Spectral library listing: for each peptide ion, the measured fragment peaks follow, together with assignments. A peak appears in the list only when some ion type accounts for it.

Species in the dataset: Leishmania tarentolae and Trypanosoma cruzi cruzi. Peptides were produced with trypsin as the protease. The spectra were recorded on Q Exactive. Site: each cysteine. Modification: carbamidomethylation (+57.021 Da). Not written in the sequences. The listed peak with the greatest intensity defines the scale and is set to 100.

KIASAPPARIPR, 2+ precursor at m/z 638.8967
(175.119,32%) <y(1)>
(272.171,21%) <y(2)>
(313.223,15%) <b(3)>
(403.754,36%) <y(7)(2+)>
(471.292,37%) <b(5)>
(518.306,32%) <y(10)(2+)>
(574.849,29%) <y(11)(2+)>
(629.895,41%) <p-H2O(2+)>
(630.385,100%) <p-NH3(2+)>
(789.473,69%) <y(7)-NH3>
(806.498,59%) <y(7)>
(877.540,14%) <y(8)>
(947.545,16%) <y(9)-NH3>
(964.568,25%) <y(9)>
(1018.572,31%) <y(10)-NH3>
(1035.605,50%) <y(10)>
Estimated confidence: 0.99

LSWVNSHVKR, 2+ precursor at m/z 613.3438
(86.097,39%) <L/I immonium>
(159.092,100%) <W immonium>
(173.129,11%) <a(2)>
(175.119,37%) <y(1)>
(201.123,8%) <b(2)>
(274.118,13%) <internal SW>
(369.192,29%) <b(3)-H2O>
(387.201,13%) <b(3)>
(402.282,8%) <y(3)>
(626.378,14%) <y(5)>
(723.388,10%) <y(6)-NH3>
(740.418,50%) <y(6)>
(839.481,38%) <y(7)>
(1025.567,13%) <y(8)>
Estimated confidence: 0.99

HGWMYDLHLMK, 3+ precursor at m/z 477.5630
(104.053,18%) <M immonium>
(110.072,100%) <H immonium>
(129.102,17%) <y(1)-H2O>
(130.086,18%) <y(1)-NH3>
(136.076,68%) <Y immonium>
(147.113,19%) <y(1)>
(195.087,17%) <b(2)>
(223.156,7%) <internal LH-CO>
(244.108,7%) <internal GW>
(251.150,20%) <internal LH>
(364.235,5%) <internal LHL>
(366.177,9%) <internal DLH>
(381.168,9%) <b(3)>
(391.236,8%) <y(3)>
(512.207,14%) <b(4)>
(528.298,10%) <y(4)>
(790.305,10%) <b(6)>
(903.375,14%) <b(7)>
Estimated confidence: 0.99

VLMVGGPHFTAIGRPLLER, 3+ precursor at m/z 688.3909
(155.082,9%) <internal GP>
(175.119,32%) <y(1)>
(185.165,90%) <a(2)>
(203.121,24%) <internal MV-CO>
(213.160,100%) <b(2)>
(214.120,2%) <internal VGG>
(217.136,8%) <internal LM-CO>
(231.116,7%) <internal MV>
(235.118,4%) <internal PH>
(245.132,10%) <internal LM>
(288.137,3%) <internal MVG>
(344.200,28%) <b(3)>
(345.158,2%) <internal MVGG>
(349.162,3%) <internal GGPH>
(415.275,2%) <a(4)>
(443.269,2%) <b(4)>
(563.338,3%) <y(10)(2+)>
(573.994,19%) <y(16)(3+)>
(617.673,21%) <y(17)(3+)>
(627.389,8%) <y(5)>
(636.876,6%) <y(11)(2+)>
(655.370,4%) <y(18)(3+)>
(705.405,3%) <y(12)(2+)>
(705.908,4%) <y(12)(2+) 13C>
(753.931,14%) <y(13)(2+)>
(782.445,18%) <y(14)(2+)>
(802.435,4%) <y(15)-NH3(2+)>
(810.953,100%) <y(15)(2+)>
(823.478,2%) <y(7)-NH3>
(851.966,2%) <y(16)-NH3(2+)>
(860.486,52%) <y(16)(2+)>
(917.497,10%) <y(17)-NH3(2+)>
(926.008,67%) <y(17)(2+)>
(982.548,5%) <y(18)(2+)>
(1108.649,4%) <y(10)-NH3>
(1125.672,3%) <y(10)>
(1255.714,2%) <y(11)-NH3>
Estimated confidence: 0.99

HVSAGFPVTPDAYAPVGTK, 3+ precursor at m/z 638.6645
(136.076,5%) <Y immonium>
(147.113,5%) <y(1)>
(159.076,1%) <internal SA>
(169.134,15%) <internal PV-CO>
(171.113,3%) <internal TP-CO>
(185.092,10%) <internal PD-CO>
(197.128,12%) <internal PV>
(199.108,3%) <internal TP>
(201.124,4%) <internal VT>
(209.140,17%) <a(2)>
(213.087,29%) <internal PD>
(216.099,2%) <internal SAG>
(235.108,1%) <internal AY>
(237.135,22%) <b(2)>
(248.161,3%) <y(2)>
(254.150,5%) <internal PVG>
(280.166,6%) <internal PVT-H2O>
(284.124,18%) <internal PDA>
(287.171,2%) <y(3)-H2O>
(296.124,1%) <internal TPD-H2O>
(298.176,20%) <internal PVT>
(300.151,2%) <b(6)(2+)>
(305.182,14%) <y(3)>
(306.153,2%) <b(3)-H2O>
(314.134,4%) <internal TPD>
(324.166,3%) <b(3)>
(332.161,1%) <internal YAP>
(348.676,12%) <b(7)(2+)>
(350.134,2%) <internal DAY>
(355.198,4%) <internal PVGT>
(363.167,1%) <internal SAGF>
(377.195,2%) <b(4)-H2O>
(385.171,2%) <internal TPDA>
(395.204,3%) <b(4)>
(404.251,2%) <y(4)>
(421.174,1%) <internal DAYA>
(447.189,5%) <internal PDAY>
(448.735,1%) <b(9)(2+)>
(452.225,19%) <b(5)>
(483.292,5%) <y(5)-H2O>
(501.303,58%) <y(5)>
(509.765,12%) <y(10)(2+)>
(518.224,6%) <internal PDAYA>
(554.330,3%) <y(6)-H2O>
(560.289,3%) <y(11)(2+)>
(571.299,20%) <a(6)>
(572.343,22%) <y(6)>
(581.282,9%) <b(6)-H2O>
(599.294,100%) <b(6)>
(615.276,2%) <internal PDAYAP>
(649.345,2%) <y(13)-H2O(2+)>
(696.346,4%) <b(7)>
(735.404,17%) <y(7)>
(767.420,5%) <a(8)>
(795.415,22%) <b(8)>
(806.441,23%) <y(8)>
(868.471,2%) <a(9)>
(878.453,8%) <b(9)-H2O>
(896.458,9%) <b(9)>
(903.449,1%) <y(9)-H2O>
(921.466,22%) <y(9)>
(1000.517,3%) <y(10)-H2O>
(1018.521,48%) <y(10)>
(1119.571,11%) <y(11)>
(1218.633,1%) <y(12)>
Estimated confidence: 0.99